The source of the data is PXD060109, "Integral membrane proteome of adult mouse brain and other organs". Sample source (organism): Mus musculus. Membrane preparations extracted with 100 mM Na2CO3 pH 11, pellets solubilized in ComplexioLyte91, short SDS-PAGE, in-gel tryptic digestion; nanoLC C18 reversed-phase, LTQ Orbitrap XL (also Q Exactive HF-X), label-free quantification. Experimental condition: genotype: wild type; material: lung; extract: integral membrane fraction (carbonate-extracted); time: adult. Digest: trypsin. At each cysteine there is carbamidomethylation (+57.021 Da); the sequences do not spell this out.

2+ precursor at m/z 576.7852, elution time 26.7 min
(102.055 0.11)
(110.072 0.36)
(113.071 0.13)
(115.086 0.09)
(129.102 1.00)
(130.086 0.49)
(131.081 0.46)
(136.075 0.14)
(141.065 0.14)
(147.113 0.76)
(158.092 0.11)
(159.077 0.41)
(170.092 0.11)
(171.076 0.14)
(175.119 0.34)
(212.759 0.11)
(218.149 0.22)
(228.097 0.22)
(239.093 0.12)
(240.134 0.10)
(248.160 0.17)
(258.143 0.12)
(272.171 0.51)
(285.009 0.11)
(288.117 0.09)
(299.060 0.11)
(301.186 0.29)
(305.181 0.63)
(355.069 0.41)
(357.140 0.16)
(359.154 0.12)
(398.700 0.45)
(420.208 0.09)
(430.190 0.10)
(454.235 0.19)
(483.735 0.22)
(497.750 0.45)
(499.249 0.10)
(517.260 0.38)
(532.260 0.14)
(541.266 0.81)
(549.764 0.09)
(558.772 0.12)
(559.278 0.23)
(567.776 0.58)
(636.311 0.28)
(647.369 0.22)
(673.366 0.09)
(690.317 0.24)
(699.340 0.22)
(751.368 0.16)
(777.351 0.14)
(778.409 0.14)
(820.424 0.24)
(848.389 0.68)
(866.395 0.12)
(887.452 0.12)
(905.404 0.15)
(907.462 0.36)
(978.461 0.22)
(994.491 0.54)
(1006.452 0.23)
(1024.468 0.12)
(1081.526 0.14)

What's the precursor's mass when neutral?
The neutral mass is 1151.556 Da, from (m/z − 1.00728) × 2.

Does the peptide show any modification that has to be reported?
Yes. Modification(s): deamidation on N8.

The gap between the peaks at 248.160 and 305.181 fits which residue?
The gap comes to 57.021. The residue that fits is glycine (G), residue mass 57.021.

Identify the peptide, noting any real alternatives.
ASSSFRPN(deam)GTK
Match confidence: 0.99

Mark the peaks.
y1 = 147.113 | y2 = 248.160 | y3 = 305.181 | y4 = 420.208 | y5 = 517.260 | y6 = 673.366 | y7 = 820.424 | y8 = 907.462 | y8 2+ = 454.235 | y9 = 994.491 | y9 2+ = 497.750 | y10 = 1081.526 | y10 2+ = 541.266 | b2 = 159.077 | b6 = 636.311 | b8 = 848.389 | b9 = 905.404 | b10 = 1006.452 | y1-H2O = 129.102 | y1-NH3 = 130.086 | y5-H2O = 499.249 | y10-H2O 2+ = 532.260 | b2-H2O = 141.065 | b3-H2O = 228.097 | a2 = 131.081 | a10 = 978.461 | parent-H2O 2+ = 567.776